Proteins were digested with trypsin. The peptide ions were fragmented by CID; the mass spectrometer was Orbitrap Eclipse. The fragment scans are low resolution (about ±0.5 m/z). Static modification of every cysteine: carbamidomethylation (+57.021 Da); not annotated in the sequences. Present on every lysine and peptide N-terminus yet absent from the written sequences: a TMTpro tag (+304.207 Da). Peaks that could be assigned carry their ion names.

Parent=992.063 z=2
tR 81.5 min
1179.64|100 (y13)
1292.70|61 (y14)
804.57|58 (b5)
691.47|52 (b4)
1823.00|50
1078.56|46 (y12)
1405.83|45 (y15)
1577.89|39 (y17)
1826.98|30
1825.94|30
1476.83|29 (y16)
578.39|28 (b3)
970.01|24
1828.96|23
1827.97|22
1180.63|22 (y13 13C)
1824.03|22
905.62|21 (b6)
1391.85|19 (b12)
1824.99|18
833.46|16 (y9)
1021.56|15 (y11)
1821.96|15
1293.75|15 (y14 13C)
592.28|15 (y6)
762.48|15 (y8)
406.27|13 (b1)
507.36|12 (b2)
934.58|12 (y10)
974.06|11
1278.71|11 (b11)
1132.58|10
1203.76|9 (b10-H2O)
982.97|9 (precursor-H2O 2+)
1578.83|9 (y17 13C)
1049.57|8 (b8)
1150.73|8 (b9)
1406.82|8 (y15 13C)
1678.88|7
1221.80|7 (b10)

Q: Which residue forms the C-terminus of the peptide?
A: R, that is, arginine.

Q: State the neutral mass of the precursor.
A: First m/z − 1.00728, then × 2: 1982.111 Da.

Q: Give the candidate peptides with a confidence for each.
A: {"TTALITGSTAGIGAAFAR": 0.99}

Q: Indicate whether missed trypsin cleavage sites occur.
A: Zero.

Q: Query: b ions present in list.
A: b1, b2, b3, b4, b5, b6, b8, b9, b10, b11 and b12.